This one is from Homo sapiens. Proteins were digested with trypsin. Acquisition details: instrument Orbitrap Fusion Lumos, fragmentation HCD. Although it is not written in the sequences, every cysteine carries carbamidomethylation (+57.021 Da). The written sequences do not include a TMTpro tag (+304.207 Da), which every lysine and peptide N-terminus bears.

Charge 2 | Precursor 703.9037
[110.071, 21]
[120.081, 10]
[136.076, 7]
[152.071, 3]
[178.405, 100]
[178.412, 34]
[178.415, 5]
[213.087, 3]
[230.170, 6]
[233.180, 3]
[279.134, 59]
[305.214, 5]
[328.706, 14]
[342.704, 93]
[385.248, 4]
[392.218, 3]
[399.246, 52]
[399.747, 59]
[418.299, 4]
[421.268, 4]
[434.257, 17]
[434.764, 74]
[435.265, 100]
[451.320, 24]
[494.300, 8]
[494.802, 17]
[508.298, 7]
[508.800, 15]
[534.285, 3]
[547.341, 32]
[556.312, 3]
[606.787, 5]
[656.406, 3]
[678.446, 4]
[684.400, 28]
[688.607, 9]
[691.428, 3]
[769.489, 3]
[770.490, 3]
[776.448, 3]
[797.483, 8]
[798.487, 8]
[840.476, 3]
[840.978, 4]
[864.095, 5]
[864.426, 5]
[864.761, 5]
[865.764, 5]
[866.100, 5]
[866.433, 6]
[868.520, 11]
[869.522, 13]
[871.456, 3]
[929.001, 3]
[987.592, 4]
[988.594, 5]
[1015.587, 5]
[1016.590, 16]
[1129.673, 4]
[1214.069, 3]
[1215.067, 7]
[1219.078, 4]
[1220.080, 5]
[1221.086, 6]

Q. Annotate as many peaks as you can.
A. 434.764 b5^2 | 279.134 y2 | 399.246 b4^2 | 547.341 b2 | 684.400 b3 | 110.071 H immonium | 434.257 b1 | 868.520 b5 | 120.081 F immonium | 797.483 b4 | 136.076 Y immonium | 508.298 b6^2 | 1015.587 b6 | 305.214 cleaved tag | 987.592 a6 | 392.218 y3 | 656.406 a3 | 769.489 a4

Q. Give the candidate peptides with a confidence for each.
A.
  EIHLAFLPY (prob. 99%)

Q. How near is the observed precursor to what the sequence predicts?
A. Referenced to the computed m/z of 703.9038, the error is -0.1 ppm.

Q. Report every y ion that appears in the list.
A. y2 and y3.

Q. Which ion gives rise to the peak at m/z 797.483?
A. Peak at m/z 797.483, assigned b4: the first 4 residues (EIHL), charge 1+.

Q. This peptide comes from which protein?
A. Syntaxin-binding protein 2 (STXBP2, Q15833), residues 132 to 140.